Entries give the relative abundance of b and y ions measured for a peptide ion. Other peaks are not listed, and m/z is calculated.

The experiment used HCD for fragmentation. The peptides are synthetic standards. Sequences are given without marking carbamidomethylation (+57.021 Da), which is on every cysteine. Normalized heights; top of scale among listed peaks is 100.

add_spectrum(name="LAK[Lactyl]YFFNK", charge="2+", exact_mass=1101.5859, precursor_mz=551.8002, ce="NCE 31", mzs=np.array([147.11,185.13,261.16,278.15,348.19,385.24,408.22,459.74,495.26,548.31,555.29,695.38,718.36,842.44,918.47,989.51]), intensities=np.array([45,55,66,1,4,78,67,16,17,7,70,1,100,1,67,68]), ion=["y1","b2","y2","y4 2+","b5 2+","b3","y3","y6 2+","y7 2+","b4","y4","b5","y5","b6","y6","y7"])

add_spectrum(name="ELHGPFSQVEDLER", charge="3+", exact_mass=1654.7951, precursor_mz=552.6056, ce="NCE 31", mzs=np.array([175.12,209.13,243.13,304.16,331.16,341.17,380.19,380.70,384.69,417.25,437.21,532.27,534.27,620.29,661.32,681.34,760.38,768.37,888.44,896.43,975.47,1124.54]), intensities=np.array([49,2,13,20,7,5,11,8,8,43,8,100,31,3,85,3,27,17,1,27,8,3]), ion=["y1","y3 2+","b2","y2","y5 2+","b6 2+","b3","y6 2+","b7 2+","y3","b4","y4","b5","b11 2+","y5","b6","y6","b7","y7","b8","y8","b10"])

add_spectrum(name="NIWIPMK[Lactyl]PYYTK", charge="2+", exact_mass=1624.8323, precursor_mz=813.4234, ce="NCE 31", mzs=np.array([147.11,228.13,248.16,411.22,414.21,550.28,574.29,671.34,871.46,1002.50,1099.55,1212.63]), intensities=np.array([15,71,6,8,75,28,2,57,16,5,100,6]), ion=["y1","b2","y2","y3","b3","y8 2+","y4","y5","y6","y7","y8","y9"])

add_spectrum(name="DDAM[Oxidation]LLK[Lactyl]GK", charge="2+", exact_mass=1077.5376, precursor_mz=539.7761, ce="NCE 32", mzs=np.array([147.11,204.13,231.06,302.10,315.71,389.23,404.25,424.75,438.21,449.13,517.33,562.22,630.42,675.30,777.45,848.49,875.42,932.44,963.52]), intensities=np.array([16,79,83,66,1,14,95,13,1,38,78,12,100,7,36,18,1,1,1]), ion=["y1","y2","b2","b3","y5 2+","y6 2+","y3","y7 2+","b7 2+","b4","y4","b5","y5","b6","y6","y7","b7","b8","y8"])

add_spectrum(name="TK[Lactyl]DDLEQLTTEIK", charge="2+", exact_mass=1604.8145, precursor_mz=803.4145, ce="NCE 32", mzs=np.array([147.11,260.20,302.17,352.71,389.24,417.20,451.71,490.29,532.22,558.77,591.33,609.30,645.31,704.42,774.35,832.48,902.41,961.52,1074.60,1189.63,1217.59,1304.66,1346.63]), intensities=np.array([44,22,71,2,14,25,2,30,28,3,39,23,15,19,1,20,10,26,13,19,14,100,3]), ion=["y1","y2","b2","y6 2+","y3","b3","b7 2+","y4","b4","b9 2+","y5","b10 2+","b5","y6","b6","y7","b7","y8","y9","y10","b10","y11","b11"])

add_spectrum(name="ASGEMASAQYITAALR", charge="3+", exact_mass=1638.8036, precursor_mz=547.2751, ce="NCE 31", mzs=np.array([159.08,175.12,215.64,216.10,266.17,288.20,345.14,359.24,404.24,430.28,476.18,531.32,634.25,644.41,648.34,705.29,741.37,807.47,833.35,935.53,996.41,1006.57,1093.60,1109.49]), intensities=np.array([14,20,1,2,1,9,10,12,3,26,13,100,3,33,2,6,1,28,16,5,7,2,3,1]), ion=["b2","y1","y4 2+","b3","y5 2+","y2","b4","y3","y7 2+","y4","b5","y5","b7","y6","y12 2+","b8","y14 2+","y7","b9","y8","b10","y9","y10","b11"])

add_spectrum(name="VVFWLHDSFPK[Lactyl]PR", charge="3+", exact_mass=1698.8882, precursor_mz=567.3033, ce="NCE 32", mzs=np.array([175.12,199.14,272.17,285.17,346.21,449.23,472.29,528.27,566.28,569.34,584.81,645.38,677.85,716.41,751.38,800.92,803.44,897.46,918.47,984.49,1055.53,1131.56,1168.61]), intensities=np.array([39,72,44,20,10,3,20,91,5,100,20,1,18,15,72,7,54,5,91,1,67,2,32]), ion=["y1","b2","y2","y4 2+","b3","b7 2+","y3","y8 2+","b9 2+","y4","y9 2+","b5","y10 2+","y5","y11 2+","y12 2+","y6","b7","y7","b8","y8","b9","y9"])

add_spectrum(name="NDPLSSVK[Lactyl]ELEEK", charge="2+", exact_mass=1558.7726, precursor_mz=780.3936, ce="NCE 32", mzs=np.array([147.11,230.08,276.16,327.13,405.20,440.21,517.27,518.28,527.25,617.33,665.86,847.44,946.51,1033.54,1042.51,1120.57,1233.66,1330.71,1413.67]), intensities=np.array([56,18,30,24,54,11,8,32,2,5,27,23,15,42,2,100,2,25,2]), ion=["y1","b2","y2","b3","y3","b4","y8 2+","y4","b5","y10 2+","y11 2+","y6","y7","y8","b9","y9","y10","y11","b12"])

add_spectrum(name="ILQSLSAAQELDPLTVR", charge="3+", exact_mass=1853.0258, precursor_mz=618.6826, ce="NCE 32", mzs=np.array([175.12,227.18,274.19,293.19,350.70,355.23,375.24,442.27,488.32,555.35,585.37,642.38,700.40,713.42,784.46,813.48,912.51,942.53,1070.58,1141.62,1299.69]), intensities=np.array([35,18,7,22,2,7,13,7,7,11,100,3,35,3,5,18,5,15,5,9,3]), ion=["y1","b2","y2","y5 2+","y6 2+","b3","y3","b4","y4","b5","y5","b6","y6","b7","b8","y7","b9","y8","y9","y10","y12"])

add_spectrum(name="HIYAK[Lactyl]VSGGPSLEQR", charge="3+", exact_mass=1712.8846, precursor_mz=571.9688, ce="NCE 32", mzs=np.array([175.12,243.13,251.15,303.18,343.19,365.20,392.72,393.71,414.21,422.22,432.22,436.24,464.75,465.74,485.25,493.26,515.27,541.79,545.30,632.34,685.37,729.39,784.44,786.41,843.43,871.47,930.46,985.51,1029.53]), intensities=np.array([37,3,45,29,28,63,8,7,15,7,32,34,10,7,25,10,9,3,20,29,75,61,21,40,63,5,100,7,37]), ion=["y1","b4 2+","b2","y2","b5 2+","y6 2+","b6 2+","y7 2+","b3","y8 2+","y3","b7 2+","b8 2+","y9 2+","b4","b9 2+","y10 2+","b10 2+","y4","y5","b5","y6","b6","y7","y8","b7","y9","b9","y10"])

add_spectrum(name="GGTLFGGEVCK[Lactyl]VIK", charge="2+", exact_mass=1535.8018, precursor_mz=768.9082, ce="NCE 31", mzs=np.array([115.05,147.11,216.10,260.20,329.18,359.27,476.25,502.78,559.38,589.78,711.89,719.34,818.40,1004.54,1061.57,1277.62]), intensities=np.array([2,40,100,23,31,10,12,7,17,3,1,4,1,10,44,2]), ion=["b2","y1","b3","y2","b4","y3","b5","y8 2+","y4","b11 2+","y12 2+","b8","b9","y8","y9","b12"])

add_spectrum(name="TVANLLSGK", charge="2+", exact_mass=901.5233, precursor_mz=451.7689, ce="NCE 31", mzs=np.array([147.11,201.12,204.13,272.16,291.17,351.71,386.20,404.25,499.29,517.33,631.38,702.41,801.48]), intensities=np.array([17,46,4,9,20,1,2,13,4,7,11,100,4]), ion=["y1","b2","y2","b3","y3","y7 2+","b4","y4","b5","y5","y6","y7","y8"])

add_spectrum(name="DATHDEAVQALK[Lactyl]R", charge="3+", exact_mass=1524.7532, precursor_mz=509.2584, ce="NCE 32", mzs=np.array([175.12,187.07,244.66,270.61,280.18,344.21,370.65,375.24,393.75,420.18,425.18,484.21,488.32,540.20,559.36,619.83,669.25,676.33,687.41,740.28,786.48,839.35,857.52,967.41,1038.45]), intensities=np.array([45,12,9,1,8,5,3,25,1,4,7,5,40,9,77,1,26,1,58,100,3,22,1,2,3]), ion=["y1","b2","y3 2+","b5 2+","y4 2+","y5 2+","b7 2+","y2","y6 2+","b8 2+","b4","b9 2+","y3","b5","y4","y10 2+","b6","b12 2+","y5","b7","y6","b8","y7","b9","b10"])